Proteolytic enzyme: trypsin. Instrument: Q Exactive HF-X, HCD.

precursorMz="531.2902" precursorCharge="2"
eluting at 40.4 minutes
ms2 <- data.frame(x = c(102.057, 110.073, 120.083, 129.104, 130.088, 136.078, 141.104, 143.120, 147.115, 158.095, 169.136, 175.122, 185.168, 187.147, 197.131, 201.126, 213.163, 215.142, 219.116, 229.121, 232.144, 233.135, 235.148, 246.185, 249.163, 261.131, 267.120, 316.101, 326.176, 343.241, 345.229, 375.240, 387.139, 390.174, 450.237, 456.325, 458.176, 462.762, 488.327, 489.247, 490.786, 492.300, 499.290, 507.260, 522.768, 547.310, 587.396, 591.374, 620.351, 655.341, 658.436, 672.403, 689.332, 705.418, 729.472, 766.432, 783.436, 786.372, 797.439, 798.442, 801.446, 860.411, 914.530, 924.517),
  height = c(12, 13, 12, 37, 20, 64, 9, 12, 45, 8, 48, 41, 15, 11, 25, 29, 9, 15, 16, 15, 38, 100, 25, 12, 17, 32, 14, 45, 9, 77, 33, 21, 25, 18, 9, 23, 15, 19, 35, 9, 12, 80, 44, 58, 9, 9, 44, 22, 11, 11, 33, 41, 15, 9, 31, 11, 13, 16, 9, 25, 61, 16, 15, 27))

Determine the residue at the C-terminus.
Lysine, K.

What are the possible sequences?
M(ox)LESELPVK, probability 99%

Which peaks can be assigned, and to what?
ion	m/z
y1	147.12
y2	246.19
y3	343.24
y4	456.33
y6	672.40
y7	801.45
y8	914.53
b2	261.13
b3	390.17
y1-H2O	129.10
y1-NH3	130.09
y7-H2O	783.44
b2-CH4SO	197.13
b3-CH4SO	326.18
b6-CH4SO	655.34
a2	233.14
precursor-CH4SO(2+)	499.29
immonium E	102.06